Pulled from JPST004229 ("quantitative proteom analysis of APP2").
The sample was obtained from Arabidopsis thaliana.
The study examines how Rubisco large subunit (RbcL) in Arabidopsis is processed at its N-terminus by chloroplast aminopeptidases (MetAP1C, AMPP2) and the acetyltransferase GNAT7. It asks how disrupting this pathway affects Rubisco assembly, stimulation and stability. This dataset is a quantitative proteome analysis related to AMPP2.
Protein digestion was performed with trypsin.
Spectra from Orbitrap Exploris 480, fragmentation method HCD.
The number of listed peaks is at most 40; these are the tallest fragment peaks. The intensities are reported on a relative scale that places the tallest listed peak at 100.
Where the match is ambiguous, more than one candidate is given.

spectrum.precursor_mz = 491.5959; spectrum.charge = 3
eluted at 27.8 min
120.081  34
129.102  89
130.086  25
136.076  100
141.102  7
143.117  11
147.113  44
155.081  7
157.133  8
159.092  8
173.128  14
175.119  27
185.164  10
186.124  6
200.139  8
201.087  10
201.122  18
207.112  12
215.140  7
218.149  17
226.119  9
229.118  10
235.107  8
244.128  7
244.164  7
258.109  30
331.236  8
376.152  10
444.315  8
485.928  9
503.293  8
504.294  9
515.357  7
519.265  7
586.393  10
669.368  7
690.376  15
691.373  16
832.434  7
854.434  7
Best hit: KDLVIESHDAAFK
Probability correct: 85%
Competing matches: other (15%)
Modified residues: none; Elemental formula: C66H105N17O21; Mass error: -0.8 ppm; Cleavages seen: 3 of 12
Peak identities:
120.081 imm F
129.102 y1-H2O
130.086 y1-NH3
147.113 y1
226.119 b2-H2O
244.128 b2
258.109 DAA internal
485.928 p-NH3^3
519.265 b9^2